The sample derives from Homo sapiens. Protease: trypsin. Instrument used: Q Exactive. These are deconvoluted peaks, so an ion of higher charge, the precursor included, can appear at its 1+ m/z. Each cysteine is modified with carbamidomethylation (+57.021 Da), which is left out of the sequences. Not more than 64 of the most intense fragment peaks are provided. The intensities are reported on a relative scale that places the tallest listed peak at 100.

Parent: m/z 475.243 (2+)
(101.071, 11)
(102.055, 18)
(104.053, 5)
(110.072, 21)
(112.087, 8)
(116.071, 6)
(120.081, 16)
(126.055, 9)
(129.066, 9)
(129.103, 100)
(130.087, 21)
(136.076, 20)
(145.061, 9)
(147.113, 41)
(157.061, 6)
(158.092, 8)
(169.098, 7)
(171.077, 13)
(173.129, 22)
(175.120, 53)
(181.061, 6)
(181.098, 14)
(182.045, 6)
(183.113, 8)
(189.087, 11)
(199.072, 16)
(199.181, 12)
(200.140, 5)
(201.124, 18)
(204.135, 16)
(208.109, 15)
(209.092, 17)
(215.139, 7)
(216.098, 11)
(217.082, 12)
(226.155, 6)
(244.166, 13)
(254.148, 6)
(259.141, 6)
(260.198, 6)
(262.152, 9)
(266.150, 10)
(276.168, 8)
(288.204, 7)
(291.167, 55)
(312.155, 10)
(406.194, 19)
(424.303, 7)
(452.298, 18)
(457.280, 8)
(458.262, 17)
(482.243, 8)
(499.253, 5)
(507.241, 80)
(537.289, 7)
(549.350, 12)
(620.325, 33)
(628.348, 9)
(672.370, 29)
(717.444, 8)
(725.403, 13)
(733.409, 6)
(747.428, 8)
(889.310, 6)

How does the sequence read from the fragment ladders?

For the precursor at m/z 475.243 in charge state 2+, the neutral mass is 948.471 Da.

y series read C-terminus first; origin at water plus a proton (19.018):
y1 147.113: +128.095 = K
y2 204.135: +57.022 = G
y3 291.167: +87.032 = S
y4 406.194: +115.027 = D
y5 507.241: +101.047 = T
y6 620.325: +113.084 = L/I
y7 733.409: +113.084 = L/I
From the last y ion to the whole peptide (MH+): 216.07 = tentatively D + T, or E + S, order unknown

Partial sequence: <216.07>LLTDSGK. L = Leu or Ile.

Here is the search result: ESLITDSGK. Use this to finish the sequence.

ES weighs 216.075, for the gap of 216.07.
Whole peptide: calculated 948.476 Da, measured 948.471.

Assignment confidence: 99%
Matched peaks: 147.113 y_1, 204.135 y_2, 291.167 y_3, 406.194 y_4, 507.241 y_5, 620.325 y_6, 733.409 y_7, 217.082 b_2, 129.103 y_1-H2O, 130.087 y_1-NH3, 199.072 b_2-H2O, 312.155 b_3-H2O, 102.055 a_1, 189.087 a_2